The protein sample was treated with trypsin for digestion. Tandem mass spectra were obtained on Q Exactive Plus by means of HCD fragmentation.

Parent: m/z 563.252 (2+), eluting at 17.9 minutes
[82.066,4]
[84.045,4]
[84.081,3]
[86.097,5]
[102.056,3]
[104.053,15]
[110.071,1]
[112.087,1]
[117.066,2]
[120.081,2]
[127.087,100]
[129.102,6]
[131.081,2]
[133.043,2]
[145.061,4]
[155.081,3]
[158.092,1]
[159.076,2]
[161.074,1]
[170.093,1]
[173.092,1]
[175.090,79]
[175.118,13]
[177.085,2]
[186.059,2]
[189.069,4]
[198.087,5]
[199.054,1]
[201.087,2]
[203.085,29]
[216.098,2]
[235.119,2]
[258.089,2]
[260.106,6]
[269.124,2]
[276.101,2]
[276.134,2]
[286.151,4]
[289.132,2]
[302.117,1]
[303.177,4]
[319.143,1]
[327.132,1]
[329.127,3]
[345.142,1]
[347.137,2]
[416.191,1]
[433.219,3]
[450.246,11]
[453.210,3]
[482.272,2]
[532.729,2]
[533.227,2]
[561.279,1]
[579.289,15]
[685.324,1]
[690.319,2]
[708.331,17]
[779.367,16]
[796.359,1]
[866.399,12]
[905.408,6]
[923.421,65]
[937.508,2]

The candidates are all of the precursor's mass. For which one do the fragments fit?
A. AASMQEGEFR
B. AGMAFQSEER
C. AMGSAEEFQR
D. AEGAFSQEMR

C, peptide AMGSAEEFQR. Totals of matched b and y ions: 1 for A, 3 for B, 11 for C and 2 for D.

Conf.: almost certain
Peaks accounted for: 175.09 -> a2+ | 923.42 -> y8+ | 203.09 -> b2+ | 708.33 -> y5+ | 779.37 -> y6+ | 104.05 -> imm M | 579.29 -> y4+ | 175.12 -> y1+ | 866.40 -> y7+ | 450.25 -> y3+ | 260.11 -> b3+ | 905.41 -> y8-H2O+ | 198.09 -> int GSA-H2O | 84.05 -> imm E-H2O | 303.18 -> y2+ | 189.07 -> int MG | 145.06 -> int GS | 286.15 -> y2-NH3+ | 102.06 -> imm E | 329.13 -> b4-H2O+ | 433.22 -> y3-NH3+ | 453.21 -> y8-H2O++ | 201.09 -> int AE | 276.10 -> int MGS | 159.08 -> int SA | 120.08 -> imm F | 690.32 -> y5-H2O+ | 117.07 -> int GS-CO | 347.14 -> b4+ | 216.10 -> int GSA | 131.08 -> int SA-CO | 276.13 -> int FQ | 258.09 -> int MGS-H2O | 161.07 -> int MG-CO | 345.14 -> int GSAE | 319.14 -> a4+ | 173.09 -> int AE-CO | 112.09 -> imm R-NH3 | 561.28 -> y4-H2O+ | 158.09 -> y1-NH3+